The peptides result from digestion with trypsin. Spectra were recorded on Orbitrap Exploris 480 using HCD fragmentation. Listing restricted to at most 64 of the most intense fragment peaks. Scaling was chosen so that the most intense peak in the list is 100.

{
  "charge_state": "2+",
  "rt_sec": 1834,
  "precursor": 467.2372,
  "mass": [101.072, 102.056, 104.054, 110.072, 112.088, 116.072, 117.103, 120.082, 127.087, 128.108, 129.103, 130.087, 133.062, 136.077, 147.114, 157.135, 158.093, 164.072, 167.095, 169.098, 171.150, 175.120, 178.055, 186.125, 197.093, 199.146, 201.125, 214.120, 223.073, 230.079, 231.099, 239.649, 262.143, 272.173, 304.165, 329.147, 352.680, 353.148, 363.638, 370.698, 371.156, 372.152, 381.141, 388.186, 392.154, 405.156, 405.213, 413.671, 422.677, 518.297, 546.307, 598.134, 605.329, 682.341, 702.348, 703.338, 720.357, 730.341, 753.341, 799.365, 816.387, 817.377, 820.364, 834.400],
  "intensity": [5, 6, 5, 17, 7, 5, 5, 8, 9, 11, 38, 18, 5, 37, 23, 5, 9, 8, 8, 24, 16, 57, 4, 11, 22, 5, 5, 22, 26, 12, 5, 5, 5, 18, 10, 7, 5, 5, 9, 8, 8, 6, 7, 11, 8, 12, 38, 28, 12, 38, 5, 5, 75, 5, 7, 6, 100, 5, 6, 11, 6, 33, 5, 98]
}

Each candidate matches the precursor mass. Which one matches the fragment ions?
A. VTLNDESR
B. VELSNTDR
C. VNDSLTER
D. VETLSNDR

Answer: C, VNDSLTER. Matched b and y ions: 3 for A, 2 for B, 9 for C and 2 for D.

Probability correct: 0.99
Fragment annotation:
  102.056 imm E
  112.088 imm R-NH3
  158.093 y1-NH3+
  175.120 y1+
  186.125 a2+
  197.093 b2-NH3+
  201.125 int. SL
  214.120 b2+
  230.079 int. ND
  231.099 int. TE
  304.165 y2+
  329.147 b3+
  388.186 y3-NH3+
  405.213 y3+
  518.297 y4+
  605.329 y5+
  702.348 y6-H2O+
  720.357 y6+
  816.387 y7-H2O+
  817.377 y7-NH3+
  834.400 y7+